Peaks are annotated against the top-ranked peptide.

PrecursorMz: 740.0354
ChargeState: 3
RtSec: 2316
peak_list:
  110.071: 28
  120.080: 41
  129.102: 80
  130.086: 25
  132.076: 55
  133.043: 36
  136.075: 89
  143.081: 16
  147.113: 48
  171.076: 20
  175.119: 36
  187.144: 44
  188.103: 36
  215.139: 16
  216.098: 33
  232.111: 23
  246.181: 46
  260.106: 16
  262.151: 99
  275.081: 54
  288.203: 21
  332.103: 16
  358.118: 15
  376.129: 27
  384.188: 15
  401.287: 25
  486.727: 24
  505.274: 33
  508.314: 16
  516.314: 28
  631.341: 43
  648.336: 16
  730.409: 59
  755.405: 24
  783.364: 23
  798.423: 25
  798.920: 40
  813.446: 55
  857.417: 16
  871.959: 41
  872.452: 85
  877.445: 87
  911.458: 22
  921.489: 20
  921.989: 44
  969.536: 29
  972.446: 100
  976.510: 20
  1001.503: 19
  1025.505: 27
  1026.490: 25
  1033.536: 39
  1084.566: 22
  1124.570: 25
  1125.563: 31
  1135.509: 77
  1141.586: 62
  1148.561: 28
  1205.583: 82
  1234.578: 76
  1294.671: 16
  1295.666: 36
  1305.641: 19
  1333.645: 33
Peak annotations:
- 262.151: y2
- 136.075: Y immonium
- 872.452: y15++
- 921.989: y16++
- 120.080: F immonium
- 798.920: y14++
- 133.043: C(cam) immonium
- 175.119: y1
- 188.103: a2
- 1295.666: y11
- 216.098: b2
- 505.274: y4
- 1125.563: y9
- 376.129: b3
- 1026.490: y8
- 755.405: y13++
- 783.364: y6
- 911.458: y7
- 648.336: y11++
- 857.417: b15++
- 358.118: b3-H2O
Candidates, best first:
* NTC[+57.0215]VFSTLGIVN[+0.9840]KYDKDSR (0.85)
* other (0.15)
PTMs: carbamidomethylation on C3 and deamidation on N12
Molecular formula: C95H152N26O33S
Error: +4.9 ppm
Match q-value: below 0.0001
Precursor neutral mass: 2217.084 Da

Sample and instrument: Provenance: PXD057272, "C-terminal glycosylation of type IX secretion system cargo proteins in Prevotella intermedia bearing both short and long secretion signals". Taxonomy: Prevotella intermedia ATCC 25611 = DSM 20706. The sample: strain: ATCC 25611; medium: brain-heart infusion and tryptic soy broth with hemin, vitamin K and cysteine; time: 24 h growth. Protease: trypsin. For these measurements the instrument was Orbitrap Fusion Lumos.